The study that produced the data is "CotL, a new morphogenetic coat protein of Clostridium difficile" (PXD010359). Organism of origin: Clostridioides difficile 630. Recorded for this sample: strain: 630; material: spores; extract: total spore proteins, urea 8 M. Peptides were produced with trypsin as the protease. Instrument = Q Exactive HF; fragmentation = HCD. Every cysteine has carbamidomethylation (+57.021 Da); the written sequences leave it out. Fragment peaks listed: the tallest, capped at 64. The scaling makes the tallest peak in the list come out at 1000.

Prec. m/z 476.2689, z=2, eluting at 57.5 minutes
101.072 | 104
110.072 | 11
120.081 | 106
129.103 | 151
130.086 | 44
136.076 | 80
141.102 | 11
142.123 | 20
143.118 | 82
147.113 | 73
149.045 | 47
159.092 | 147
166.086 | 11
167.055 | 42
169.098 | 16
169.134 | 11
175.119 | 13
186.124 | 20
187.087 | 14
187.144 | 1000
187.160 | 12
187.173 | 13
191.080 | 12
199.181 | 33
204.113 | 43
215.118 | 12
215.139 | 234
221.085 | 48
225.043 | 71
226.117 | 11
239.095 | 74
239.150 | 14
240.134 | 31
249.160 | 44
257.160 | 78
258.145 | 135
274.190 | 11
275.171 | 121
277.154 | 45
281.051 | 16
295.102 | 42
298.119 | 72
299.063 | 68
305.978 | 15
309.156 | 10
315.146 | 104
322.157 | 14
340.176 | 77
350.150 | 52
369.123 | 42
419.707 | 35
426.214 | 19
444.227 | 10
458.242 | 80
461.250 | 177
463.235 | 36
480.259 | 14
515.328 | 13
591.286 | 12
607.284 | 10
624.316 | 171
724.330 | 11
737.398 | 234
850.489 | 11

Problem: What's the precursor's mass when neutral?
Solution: 950.523 Da, the result of (m/z minus 1.00728) times 2.

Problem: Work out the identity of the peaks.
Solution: 147.113 y1 | 275.171 y2 | 461.250 y3 | 624.316 y4 | 737.398 y5 | 850.489 y6 | 215.139 b2 | 129.103 y1-H2O | 130.086 y1-NH3 | 257.160 y2-H2O | 258.145 y2-NH3 | 444.227 y3-NH3 | 607.284 y4-NH3 | 187.144 a2 | 249.160 int(LY-CO) | 277.154 int(LY) | 315.146 int(WQ) | 322.157 int(YW-CO) | 350.150 int(YW) | 463.235 int(LYW) | 101.072 imm. Q | 136.076 imm. Y | 159.092 imm. W

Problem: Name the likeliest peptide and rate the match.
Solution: {"TLLYWQK": 0.99}

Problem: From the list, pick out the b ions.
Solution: b2.

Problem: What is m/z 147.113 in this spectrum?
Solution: The identity of the m/z 147.113 peak is y1: the last residue (K), charge 1+.

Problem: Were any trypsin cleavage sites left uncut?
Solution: No.

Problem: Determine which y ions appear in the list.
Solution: y1, y2, y3, y4, y5 and y6.